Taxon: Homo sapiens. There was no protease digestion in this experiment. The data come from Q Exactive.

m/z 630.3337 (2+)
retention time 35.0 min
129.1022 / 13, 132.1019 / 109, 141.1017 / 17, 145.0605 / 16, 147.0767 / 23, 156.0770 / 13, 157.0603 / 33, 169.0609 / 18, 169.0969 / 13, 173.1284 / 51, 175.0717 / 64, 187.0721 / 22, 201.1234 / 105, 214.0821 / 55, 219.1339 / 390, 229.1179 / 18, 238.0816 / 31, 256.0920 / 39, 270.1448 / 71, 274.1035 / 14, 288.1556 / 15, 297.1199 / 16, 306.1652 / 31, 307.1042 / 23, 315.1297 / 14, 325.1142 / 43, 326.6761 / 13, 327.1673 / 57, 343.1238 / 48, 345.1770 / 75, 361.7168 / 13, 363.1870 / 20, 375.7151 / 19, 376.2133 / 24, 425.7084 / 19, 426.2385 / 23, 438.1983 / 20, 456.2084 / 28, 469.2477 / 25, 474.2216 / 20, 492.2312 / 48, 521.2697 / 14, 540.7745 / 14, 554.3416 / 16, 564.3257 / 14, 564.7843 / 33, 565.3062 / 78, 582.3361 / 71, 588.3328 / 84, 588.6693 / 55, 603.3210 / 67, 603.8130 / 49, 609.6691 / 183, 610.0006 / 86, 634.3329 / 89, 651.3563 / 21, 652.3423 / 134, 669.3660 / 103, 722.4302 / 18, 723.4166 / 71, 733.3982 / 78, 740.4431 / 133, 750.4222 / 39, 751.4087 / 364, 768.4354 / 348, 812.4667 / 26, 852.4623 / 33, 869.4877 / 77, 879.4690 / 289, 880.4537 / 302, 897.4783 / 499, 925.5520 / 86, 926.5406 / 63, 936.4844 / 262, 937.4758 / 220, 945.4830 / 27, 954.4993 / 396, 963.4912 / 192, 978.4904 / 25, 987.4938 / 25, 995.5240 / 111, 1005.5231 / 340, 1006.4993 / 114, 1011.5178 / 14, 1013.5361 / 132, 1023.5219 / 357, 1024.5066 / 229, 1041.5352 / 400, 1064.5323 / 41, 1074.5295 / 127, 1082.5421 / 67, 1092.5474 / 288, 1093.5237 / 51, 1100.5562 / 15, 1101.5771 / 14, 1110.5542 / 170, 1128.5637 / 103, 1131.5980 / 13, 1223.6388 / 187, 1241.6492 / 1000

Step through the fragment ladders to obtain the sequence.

The neutral mass calculated from the precursor m/z 630.3337 and charge 2+ is 1258.653 Da.

y series read C-terminus first; origin at water plus a proton (19.018):
y1 132.1019: +113.0841 = L/I
y2 219.1339: +87.0320 = S
y3 306.1652: +87.0313 = S
y4 363.1870: +57.0218 = G
y5 492.2312: +129.0442 = E
y? 1131.5980: +639.3668 = a gap (residues unknown)
Whole peptide (MH+) minus the last y ion: 128.06 = Q

b series from the N-terminal end, starting value H+ (1.007):
b? 469.2477: +468.2404 = a gap (residues unknown)
b? 582.3361: +113.0884 = L/I
b? 669.3660: +87.0299 = S
b? 768.4354: +99.0694 = V
b? 897.4783: +129.0429 = E
b? 954.4993: +57.0210 = G
b? 1041.5352: +87.0359 = S
b? 1128.5637: +87.0285 = S
Last b ion to whole peptide (MH+, less water): 113.09 = L/I

Across the two ladders, b 469.2477 to the complement of y 1131.5980: 340.18 = a gap (residues unknown)

Sequence with mass gaps: Q<gap 340.18>LSVEGSSL. I and L are not distinguished.

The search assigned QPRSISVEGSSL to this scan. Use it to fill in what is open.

340.18 Da is PRS, whose residues add up to 340.186.
Peptide mass: 1258.652 Da (calculated).

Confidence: 0.99
Assigned peaks: y1 = 132.1019; GS internal = 145.0605; SS-CO internal = 147.0767; SS-H2O internal = 157.0603; EG-H2O internal = 169.0609; SS internal = 175.0717; EG internal = 187.0721; y2-H2O = 201.1234; y2 = 219.1339; VE internal = 229.1179; EGS-H2O internal = 256.0920; EGS internal = 274.1035; y3-H2O = 288.1556; y3 = 306.1652; b6-NH3^2+ = 326.6761; y4-H2O = 345.1770; y4 = 363.1870; b7-H2O^2+ = 375.7151; b4 = 469.2477; y5-H2O = 474.2216; y5 = 492.2312; b10^2+ = 521.2697; a5 = 554.3416; b5-H2O = 564.3257; b11^2+ = 564.7843; b5-NH3 = 565.3062; b5 = 582.3361; b6-H2O = 651.3563; b6-NH3 = 652.3423; b6 = 669.3660; a7 = 740.4431; b7-H2O = 750.4222; b7-NH3 = 751.4087; b7 = 768.4354; a8 = 869.4877; b8-H2O = 879.4690; b8-NH3 = 880.4537; b8 = 897.4783; b9-H2O = 936.4844; b9-NH3 = 937.4758; b9 = 954.4993; a10 = 1013.5361; b10-H2O = 1023.5219; b10-NH3 = 1024.5066; b10 = 1041.5352; b11-H2O = 1110.5542; b11 = 1128.5637; y11 = 1131.5980